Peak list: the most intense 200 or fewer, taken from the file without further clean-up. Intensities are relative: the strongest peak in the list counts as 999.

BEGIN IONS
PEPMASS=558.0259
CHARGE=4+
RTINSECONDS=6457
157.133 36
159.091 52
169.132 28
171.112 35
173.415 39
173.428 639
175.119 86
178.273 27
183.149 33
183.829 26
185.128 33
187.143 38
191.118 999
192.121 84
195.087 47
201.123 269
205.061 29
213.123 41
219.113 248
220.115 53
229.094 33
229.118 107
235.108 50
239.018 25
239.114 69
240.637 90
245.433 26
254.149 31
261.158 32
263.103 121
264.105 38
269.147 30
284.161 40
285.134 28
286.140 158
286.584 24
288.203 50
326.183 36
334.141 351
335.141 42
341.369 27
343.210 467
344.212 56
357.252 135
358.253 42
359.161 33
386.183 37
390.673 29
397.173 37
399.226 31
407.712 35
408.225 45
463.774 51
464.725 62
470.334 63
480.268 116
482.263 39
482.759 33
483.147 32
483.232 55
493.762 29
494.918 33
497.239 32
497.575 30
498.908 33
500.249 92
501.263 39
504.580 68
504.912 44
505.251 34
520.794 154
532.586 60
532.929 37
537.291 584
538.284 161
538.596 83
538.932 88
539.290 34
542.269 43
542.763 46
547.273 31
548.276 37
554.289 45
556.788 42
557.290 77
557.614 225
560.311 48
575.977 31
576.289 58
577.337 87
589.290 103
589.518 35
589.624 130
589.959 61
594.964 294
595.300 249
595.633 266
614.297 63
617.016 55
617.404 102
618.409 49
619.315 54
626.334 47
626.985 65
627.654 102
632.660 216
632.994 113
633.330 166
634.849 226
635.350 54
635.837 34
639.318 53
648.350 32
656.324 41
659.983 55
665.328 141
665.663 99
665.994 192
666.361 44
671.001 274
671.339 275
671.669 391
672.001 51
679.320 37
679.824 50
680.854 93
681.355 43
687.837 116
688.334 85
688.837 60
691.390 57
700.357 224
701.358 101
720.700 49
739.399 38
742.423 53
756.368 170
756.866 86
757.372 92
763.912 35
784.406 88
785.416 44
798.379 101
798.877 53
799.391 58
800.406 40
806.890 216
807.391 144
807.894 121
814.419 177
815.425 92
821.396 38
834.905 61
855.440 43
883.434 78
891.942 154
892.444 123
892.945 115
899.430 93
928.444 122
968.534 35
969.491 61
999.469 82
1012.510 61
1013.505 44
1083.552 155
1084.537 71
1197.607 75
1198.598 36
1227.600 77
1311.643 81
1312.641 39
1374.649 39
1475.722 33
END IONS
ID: AFDLGITHFDLANNYGHPAR (99%)
Theoretical neutral mass: 2228.0763 Da | Precursor mass error: -0.8 ppm | Matched intensity: 58% | Bonds covered: 14 of 19 | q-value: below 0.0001 | Taxon: [Clostridium] asparagiforme | Order not shown by the fragments: A1-F2, G5-I6, D10-L11, P18-A19
Ion assignments:
* 175.119 = y1 +R
* 343.210 = y3 +PA
* 480.268 = y4 +H
* 240.637 = y4 2+
* 537.291 = y5 +G
* 269.147 = y5 2+
* 700.357 = y6 +Y
* 928.444 = y8 +NN
* 464.725 = y8 2+
* 999.469 = y9 +A
* 500.249 = y9 2+
* 1227.600 = y11 +DL
* 614.297 = y11 2+
* 1374.649 = y12 +F
* 687.837 = y12 2+
* 756.368 = y13 2+ +H
* 504.580 = y13 3+
* 806.890 = y14 2+ +T
* 891.942 = y16 2+ +GI
* 594.964 = y16 3+
* 632.660 = y17 3+ +L
* 671.001 = y18 3+ +D
* 219.113 = b2 +AF
* 334.141 = b3 +D
* 855.440 = b8
* 326.183 = y3-NH3
* 548.276 = y10-NH3 2+
* 679.320 = y12-NH3 2+
* 798.379 = y14-NH3 2+
* 883.434 = y16-NH3 2+
* 191.118 = a2
* 157.133 = internal-LA-CO
* 171.112 = internal-LG
* 185.128 = internal-LA
* 195.087 = internal-GH
* 201.123 = internal-DL-CO
* 229.094 = internal-NN
* 229.118 = internal-DL
* 235.108 = internal-FD-CO
* 239.114 = internal-TH
* 263.103 = internal-FD
* 285.134 = internal-HF
* 286.140 = internal-DLG
* 386.183 = internal-THF
* 399.226 = internal-DLGI
* 192.121 = a2 iso1
* 220.115 = b2 iso1
* 264.105 = internal-FD iso1
* 335.141 = b3 iso1
* 344.212 = y3 iso1
* 504.912 = y13 3+ iso1
* 595.300 = y16 3+ iso1
* 595.633 = y16 3+ iso2
* 632.994 = y17 3+ iso1
* 633.330 = y17 3+ iso2
* 671.339 = y18 3+ iso1
* 671.669 = y18 3+ iso2
* 672.001 = y18 3+ iso3
* 679.824 = y12-NH3 2+ iso1
* 688.334 = y12 2+ iso1
* 688.837 = y12 2+ iso2
* 701.358 = y6 iso1
* 756.866 = y13 2+ iso1
* 757.372 = y13 2+ iso2
* 798.877 = y14-NH3 2+ iso1
* 807.391 = y14 2+ iso1
* 807.894 = y14 2+ iso2
* 892.444 = y16 2+ iso1
* 892.945 = y16 2+ iso2

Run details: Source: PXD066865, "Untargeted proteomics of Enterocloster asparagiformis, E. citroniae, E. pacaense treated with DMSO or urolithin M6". Sample conditions: material: cell lysate; treatment: vehicle (DMSO); time: 4 h. Cleavage enzyme: trypsin. Measurements were performed with Orbitrap Fusion as the instrument.